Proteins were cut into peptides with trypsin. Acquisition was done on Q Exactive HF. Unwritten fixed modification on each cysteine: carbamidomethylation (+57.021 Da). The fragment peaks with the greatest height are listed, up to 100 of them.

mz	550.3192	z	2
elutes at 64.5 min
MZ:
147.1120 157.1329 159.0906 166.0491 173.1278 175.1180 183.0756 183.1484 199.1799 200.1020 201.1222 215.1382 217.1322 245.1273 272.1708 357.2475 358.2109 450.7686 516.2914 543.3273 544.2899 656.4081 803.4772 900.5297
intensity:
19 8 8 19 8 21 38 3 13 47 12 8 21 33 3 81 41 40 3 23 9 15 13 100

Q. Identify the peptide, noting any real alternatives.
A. AQPFLWPLK - very high, 99%

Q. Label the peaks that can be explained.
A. 147.1120 [y1]; 159.0906 [immonium W]; 183.0756 [b2-NH3]; 200.1020 [b2]; 217.1322 [int. PF-CO]; 245.1273 [int. PF]; 357.2475 [y3]; 358.2109 [int. PFL]; 450.7686 [y7++]; 543.3273 [y4]; 544.2899 [int. PFLW]; 656.4081 [y5]; 803.4772 [y6]; 900.5297 [y7]